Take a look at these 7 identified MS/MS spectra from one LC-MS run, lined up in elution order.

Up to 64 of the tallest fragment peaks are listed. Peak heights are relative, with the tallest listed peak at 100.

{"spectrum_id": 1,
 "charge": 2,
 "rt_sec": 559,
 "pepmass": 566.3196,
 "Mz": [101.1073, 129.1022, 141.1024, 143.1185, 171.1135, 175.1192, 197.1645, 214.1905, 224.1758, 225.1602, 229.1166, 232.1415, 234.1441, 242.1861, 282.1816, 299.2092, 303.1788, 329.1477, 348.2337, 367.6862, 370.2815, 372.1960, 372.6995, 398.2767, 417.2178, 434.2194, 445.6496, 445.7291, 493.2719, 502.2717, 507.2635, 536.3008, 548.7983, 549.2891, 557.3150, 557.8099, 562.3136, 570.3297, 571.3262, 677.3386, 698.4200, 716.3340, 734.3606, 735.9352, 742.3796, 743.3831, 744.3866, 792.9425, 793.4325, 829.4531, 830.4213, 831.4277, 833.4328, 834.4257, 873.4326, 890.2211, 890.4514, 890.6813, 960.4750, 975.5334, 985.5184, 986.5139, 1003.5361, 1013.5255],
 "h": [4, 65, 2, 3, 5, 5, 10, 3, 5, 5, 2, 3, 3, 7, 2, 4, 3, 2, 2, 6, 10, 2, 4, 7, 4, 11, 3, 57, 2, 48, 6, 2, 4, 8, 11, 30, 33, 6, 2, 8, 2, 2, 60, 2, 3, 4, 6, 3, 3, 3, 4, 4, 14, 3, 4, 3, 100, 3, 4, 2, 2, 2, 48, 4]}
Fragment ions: y1 +R = 175.12, y2 +G = 232.14, y3 +A = 303.18, y4 +M = 434.22, y5 +K = 562.31, y6 +D = 677.34, y7 +G = 734.36, y7 2+ = 367.69, y8 +V = 833.43, y8 2+ = 417.22, y9 +G = 890.45, y9 2+ = 445.73, y10 +L = 1003.54, y10 2+ = 502.27, b2 +KL = 242.19, b3 +G = 299.21, b4 +V = 398.28, b6 +GD = 570.33, b7 +K = 698.42, b8 +M = 829.45, y9-NH3 = 873.43, y10-H2O = 985.52, y10-NH3 = 986.51, y10-H2O 2+ = 493.27, b2-H2O = 224.18, b2-NH3 = 225.16, b3-NH3 = 282.18, a1 = 101.11, a2 = 214.19, a4 = 370.28, precursor-H2O 2+ = 557.32, precursor-NH3 2+ = 557.81, int LG-CO = 143.12, int LG = 171.11, int GVGD = 329.15
Assignment: KLGVGDKMAGR
Match confidence: confident
Share of listed intensity explained: 76%
Cleavages seen: 10 of 10
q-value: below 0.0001
Residues whose order the peaks leave open: none

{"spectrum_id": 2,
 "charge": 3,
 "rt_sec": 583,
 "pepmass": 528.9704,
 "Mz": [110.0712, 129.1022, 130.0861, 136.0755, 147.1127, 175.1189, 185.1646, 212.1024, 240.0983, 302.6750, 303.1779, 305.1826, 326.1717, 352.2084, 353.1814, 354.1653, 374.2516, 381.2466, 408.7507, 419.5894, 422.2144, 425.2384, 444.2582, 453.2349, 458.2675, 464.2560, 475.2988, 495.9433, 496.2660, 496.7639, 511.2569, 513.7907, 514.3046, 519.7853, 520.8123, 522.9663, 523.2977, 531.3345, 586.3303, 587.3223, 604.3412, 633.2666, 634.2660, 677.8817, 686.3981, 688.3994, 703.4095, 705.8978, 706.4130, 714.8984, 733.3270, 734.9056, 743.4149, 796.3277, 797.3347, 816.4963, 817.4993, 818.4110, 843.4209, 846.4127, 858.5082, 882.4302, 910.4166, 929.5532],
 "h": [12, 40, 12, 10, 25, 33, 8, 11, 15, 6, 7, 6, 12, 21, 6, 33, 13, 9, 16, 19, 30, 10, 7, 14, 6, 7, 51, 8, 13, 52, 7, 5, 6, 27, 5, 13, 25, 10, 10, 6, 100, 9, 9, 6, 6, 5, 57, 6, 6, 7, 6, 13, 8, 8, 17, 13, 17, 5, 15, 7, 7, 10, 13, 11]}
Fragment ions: y1 +R = 175.12, y4 +LSR = 531.33, y10 3+ = 419.59, y11 2+ +D = 686.40, y12 2+ +N = 743.41, y12 3+ = 495.94, b12 2+ = 705.90, y4-NH3 = 514.30, y11-NH3 2+ = 677.88, y12-NH3 2+ = 734.91, precursor-H2O 3+ = 522.97, precursor-NH3 3+ = 523.30
Assignment: VNDDRKNIVLSRR
Match confidence: probable
Share of listed intensity explained: 15%
Cleavages seen: 5 of 12
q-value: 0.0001
Residues whose order the peaks leave open: D4-V9, L10-R12

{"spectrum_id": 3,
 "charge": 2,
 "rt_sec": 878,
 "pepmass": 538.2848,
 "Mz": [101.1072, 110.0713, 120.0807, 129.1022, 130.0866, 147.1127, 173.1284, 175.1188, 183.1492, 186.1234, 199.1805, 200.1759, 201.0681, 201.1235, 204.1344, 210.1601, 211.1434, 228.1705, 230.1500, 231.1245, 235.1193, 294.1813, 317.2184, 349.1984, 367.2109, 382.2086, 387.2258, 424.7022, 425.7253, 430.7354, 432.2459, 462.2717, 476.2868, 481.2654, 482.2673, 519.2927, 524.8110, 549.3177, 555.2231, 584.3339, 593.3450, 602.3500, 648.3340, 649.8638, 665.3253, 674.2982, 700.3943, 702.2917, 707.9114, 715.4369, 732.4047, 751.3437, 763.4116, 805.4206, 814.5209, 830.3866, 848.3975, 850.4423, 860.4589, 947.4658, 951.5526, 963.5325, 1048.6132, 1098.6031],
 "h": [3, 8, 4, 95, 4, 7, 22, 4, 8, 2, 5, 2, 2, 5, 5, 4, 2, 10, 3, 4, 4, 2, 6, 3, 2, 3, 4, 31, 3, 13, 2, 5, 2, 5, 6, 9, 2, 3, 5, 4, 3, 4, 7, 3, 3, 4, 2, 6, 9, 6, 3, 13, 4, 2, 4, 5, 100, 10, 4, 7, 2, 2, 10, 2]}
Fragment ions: y1 +K = 147.11, y2 +F = 294.18, y4 +PA = 462.27, y5 +G = 519.29, y6 +E = 648.33, y7 +C = 751.34, y8 +P = 848.40, y8 2+ = 424.70, y9 +V = 947.47, b2 +KV = 228.17, y1-H2O = 129.10, y1-NH3 = 130.09, y8-H2O = 830.39, b2-H2O = 210.16, b2-NH3 = 211.14, a1 = 101.11, a2 = 200.18, int PC = 201.07, int PCEGPA = 555.22, imm(F) = 120.08
Assignment: KVPCEGPAFK
Match confidence: confident
Share of listed intensity explained: 60%
Cleavages seen: 8 of 9
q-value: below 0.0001
Residues whose order the peaks leave open: P7-A8
Likely co-fragmented peptide: TVTKHPHVLAVDLGK (3+, m/z 538.98): b2 = 201.12, y2 = 204.13, y3 = 317.22, y4 = 432.25, y6 = 602.35, y7 = 715.44, y10 = 1048.61

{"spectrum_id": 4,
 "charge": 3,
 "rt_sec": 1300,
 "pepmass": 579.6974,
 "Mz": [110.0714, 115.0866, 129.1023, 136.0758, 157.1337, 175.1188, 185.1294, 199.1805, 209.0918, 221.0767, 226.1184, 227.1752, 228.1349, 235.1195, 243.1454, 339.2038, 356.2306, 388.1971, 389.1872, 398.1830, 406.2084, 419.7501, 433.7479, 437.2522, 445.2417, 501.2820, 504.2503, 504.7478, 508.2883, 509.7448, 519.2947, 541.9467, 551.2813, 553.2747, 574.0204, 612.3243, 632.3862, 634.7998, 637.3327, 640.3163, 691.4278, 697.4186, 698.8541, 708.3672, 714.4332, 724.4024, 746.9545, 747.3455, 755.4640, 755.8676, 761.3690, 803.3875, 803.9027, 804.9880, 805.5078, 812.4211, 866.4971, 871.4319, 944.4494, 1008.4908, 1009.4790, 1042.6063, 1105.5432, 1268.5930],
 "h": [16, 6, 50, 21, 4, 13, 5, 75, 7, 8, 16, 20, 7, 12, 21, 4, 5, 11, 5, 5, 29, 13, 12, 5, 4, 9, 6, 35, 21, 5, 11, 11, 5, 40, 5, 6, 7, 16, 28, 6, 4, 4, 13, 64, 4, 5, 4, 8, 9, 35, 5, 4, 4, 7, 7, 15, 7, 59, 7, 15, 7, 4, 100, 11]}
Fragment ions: y5 = 445.24, y7 +LR = 714.43, y10 +AEK = 1042.61, y13 2+ +LLL = 691.43, y14 2+ +Q = 755.46, y15 2+ +V = 804.99, b3 +KVQ = 356.23, y1-H2O = 129.10, y14-NH3 2+ = 746.95, b3-NH3 = 339.20, precursor-NH3 3+ = 574.02
Assignment: KVQLLLAEKLRPGSGK
Match confidence: probable
Share of listed intensity explained: 10%
Cleavages seen: 6 of 15
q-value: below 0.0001
Residues whose order the peaks leave open: A7-K9, L10-R11, P12-K16
Likely co-fragmented peptide: LLNKYPHYAEAYVR (3+, m/z 579.64): y1 = 175.12, b2 = 227.18, y3 = 437.25, y4 = 508.29, y5 = 637.33, y6 = 708.37, b7 = 866.50, y7 = 871.43, y8 = 1008.49, y9 = 1105.54

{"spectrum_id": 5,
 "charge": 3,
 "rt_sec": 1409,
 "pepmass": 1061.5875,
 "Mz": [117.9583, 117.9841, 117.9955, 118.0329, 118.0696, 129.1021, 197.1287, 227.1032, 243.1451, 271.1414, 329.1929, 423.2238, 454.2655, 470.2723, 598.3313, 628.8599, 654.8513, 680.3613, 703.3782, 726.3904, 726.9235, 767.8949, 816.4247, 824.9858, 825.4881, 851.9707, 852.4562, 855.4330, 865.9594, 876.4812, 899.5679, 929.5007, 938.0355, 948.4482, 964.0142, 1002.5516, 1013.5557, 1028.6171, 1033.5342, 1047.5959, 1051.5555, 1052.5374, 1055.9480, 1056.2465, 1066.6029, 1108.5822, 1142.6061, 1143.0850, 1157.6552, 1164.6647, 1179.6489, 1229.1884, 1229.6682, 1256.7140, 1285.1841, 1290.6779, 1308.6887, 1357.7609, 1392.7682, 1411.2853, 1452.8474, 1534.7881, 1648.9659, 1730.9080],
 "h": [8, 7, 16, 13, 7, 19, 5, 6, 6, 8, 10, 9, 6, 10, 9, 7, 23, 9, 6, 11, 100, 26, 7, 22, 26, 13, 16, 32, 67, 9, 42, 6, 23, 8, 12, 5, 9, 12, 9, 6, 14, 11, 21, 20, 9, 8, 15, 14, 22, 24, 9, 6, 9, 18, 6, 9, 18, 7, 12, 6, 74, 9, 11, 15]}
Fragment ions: y8 = 899.57, y9 +E = 1028.62, y10 +E = 1157.66, y11 +V = 1256.71, y11 2+ = 628.86, y13 +PV = 1452.85, y13 2+ = 726.92, y15 +PV = 1648.97, y15 2+ = 824.99, y17 2+ +PE = 938.04, y18 2+ +E = 1002.55, y19 2+ +K = 1066.60, y21 2+ +PV = 1164.66, y22 2+ +E = 1229.19, y25 2+ +AQQ = 1392.77, b4 = 271.14, b6 +KA = 470.27, b7 +Q = 598.33, b8 +Q = 726.39, b9 +E = 855.43, b11 +PV = 1051.56, b12 +K = 1179.65, b13 +E = 1308.69, b13 2+ = 654.85, b14 2+ +P = 703.38, b15 +E = 1534.79, b15 2+ = 767.89, b16 2+ +P = 816.42, b17 +V = 1730.91, b17 2+ = 865.96, b19 2+ +PV = 964.01, b20 2+ +V = 1013.56, b22 2+ +EE = 1142.61, b25 2+ +PKA = 1290.68, b11-H2O = 1033.53, a4 = 243.15, int PV = 197.13, int EP = 227.10, int PEPV = 423.22, int EPVK = 454.27, int PVKEPE = 680.36, y15 2+ M+1 = 825.49
Assignment: GGGVKAQQEPVKEPEPVPVVEEPKATLITR
Match confidence: confident
Share of listed intensity explained: 76%
Cleavages seen: 18 of 29
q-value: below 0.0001
Residues whose order the peaks leave open: G1-V4, P10-V11, P18-V19, P23-A25, T26-R30

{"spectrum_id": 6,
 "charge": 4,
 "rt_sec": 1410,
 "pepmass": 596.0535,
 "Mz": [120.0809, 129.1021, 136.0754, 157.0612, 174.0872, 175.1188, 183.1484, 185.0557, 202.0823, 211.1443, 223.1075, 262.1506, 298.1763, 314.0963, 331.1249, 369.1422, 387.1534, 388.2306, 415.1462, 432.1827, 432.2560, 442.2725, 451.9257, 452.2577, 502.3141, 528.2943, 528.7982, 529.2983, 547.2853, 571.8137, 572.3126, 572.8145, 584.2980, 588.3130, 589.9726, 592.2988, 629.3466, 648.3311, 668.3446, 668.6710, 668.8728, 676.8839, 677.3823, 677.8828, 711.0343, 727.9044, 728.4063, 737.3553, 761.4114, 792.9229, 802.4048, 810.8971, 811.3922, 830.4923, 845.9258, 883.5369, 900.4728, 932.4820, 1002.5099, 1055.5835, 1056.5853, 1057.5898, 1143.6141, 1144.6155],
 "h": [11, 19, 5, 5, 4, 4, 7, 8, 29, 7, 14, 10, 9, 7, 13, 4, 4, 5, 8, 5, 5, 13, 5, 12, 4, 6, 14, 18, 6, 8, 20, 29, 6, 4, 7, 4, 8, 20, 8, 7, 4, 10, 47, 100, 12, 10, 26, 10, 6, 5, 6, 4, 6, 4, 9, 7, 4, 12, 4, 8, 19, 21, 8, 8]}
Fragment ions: y1 +R = 175.12, y3 +KE = 432.26, y4 +D = 547.29, y5 +T = 648.33, y6 +L = 761.41, y16 3+ = 668.34, y17 3+ +K = 711.03, b12 2+ = 737.36, b13 2+ +F = 810.90, a2 = 223.11, imm(F) = 120.08, imm(Y) = 136.08, b13 2+ M+1 = 811.39
Assignment: SYKGFYSVRQEQFLTDKER
Match confidence: probable
Share of listed intensity explained: 15%
Cleavages seen: 8 of 18
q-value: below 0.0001
Residues whose order the peaks leave open: S1-Y2, G4-Q12, K17-E18

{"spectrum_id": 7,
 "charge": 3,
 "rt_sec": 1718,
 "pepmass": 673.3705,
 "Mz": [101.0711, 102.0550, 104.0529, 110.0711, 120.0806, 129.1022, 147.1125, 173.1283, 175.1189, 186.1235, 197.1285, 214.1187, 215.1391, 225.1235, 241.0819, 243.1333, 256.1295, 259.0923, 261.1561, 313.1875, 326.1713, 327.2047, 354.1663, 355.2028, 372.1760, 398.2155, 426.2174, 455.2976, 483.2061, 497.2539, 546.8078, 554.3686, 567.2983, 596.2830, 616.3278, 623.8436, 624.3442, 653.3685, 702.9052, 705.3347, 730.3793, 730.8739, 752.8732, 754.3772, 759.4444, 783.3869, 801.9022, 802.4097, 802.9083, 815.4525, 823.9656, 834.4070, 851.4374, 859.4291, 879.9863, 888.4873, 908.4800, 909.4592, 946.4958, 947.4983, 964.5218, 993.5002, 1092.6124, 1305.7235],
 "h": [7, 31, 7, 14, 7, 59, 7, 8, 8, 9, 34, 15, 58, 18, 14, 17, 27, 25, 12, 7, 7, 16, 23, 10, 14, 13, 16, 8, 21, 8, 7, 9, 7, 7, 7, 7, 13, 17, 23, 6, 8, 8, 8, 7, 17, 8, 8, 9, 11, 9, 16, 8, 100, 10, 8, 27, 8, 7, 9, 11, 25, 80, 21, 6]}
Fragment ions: y1 +K = 147.11, y2 +N = 261.16, y3 +H = 398.22, y6 +ENL = 754.38, y7 +P = 851.44, y7 2+ = 426.22, y8 +I = 964.52, y9 +K = 1092.61, y9 2+ = 546.81, y11 +NV = 1305.72, y11 2+ = 653.37, y12 2+ +V = 702.91, y13 2+ +L = 759.44, y14 2+ +E = 823.97, y15 2+ +E = 888.49, b2 +EL = 243.13, b3 +E = 372.18, y1-H2O = 129.10, y7-NH3 = 834.41, y8-NH3 = 947.50, y14-NH3 2+ = 815.45, b2-H2O = 225.12, b3-H2O = 354.17, b4-H2O = 483.21, b8-H2O = 908.48, b8-NH3 = 909.46, b11-NH3 2+ = 624.34, a1 = 102.06, a2 = 215.14, int VN-CO = 186.12, int VN = 214.12, int EE-H2O = 241.08, int EE = 259.09, int VNV = 313.19, int LVN = 327.20, int NVKI = 455.30, int PENLHN = 705.33, imm(H) = 110.07
Assignment: ELEELVNVKIPENLHNK
Match confidence: confident
Share of listed intensity explained: 69%
Cleavages seen: 12 of 16
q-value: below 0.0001
Residues whose order the peaks leave open: E1-L2, N7-V8, E12-L14

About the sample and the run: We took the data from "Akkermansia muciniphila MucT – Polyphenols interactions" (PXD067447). Sample source (organism): Akkermansia muciniphila ATCC BAA-835. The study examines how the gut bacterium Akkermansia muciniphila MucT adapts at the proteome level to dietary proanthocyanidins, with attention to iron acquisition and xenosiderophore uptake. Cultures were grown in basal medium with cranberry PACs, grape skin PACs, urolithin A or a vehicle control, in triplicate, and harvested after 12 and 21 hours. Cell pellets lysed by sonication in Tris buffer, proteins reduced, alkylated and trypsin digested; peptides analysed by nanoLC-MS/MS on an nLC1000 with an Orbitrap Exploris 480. The peptides result from digestion with trypsin. Instrument used: Orbitrap Exploris 480. Fragmentation used: HCD.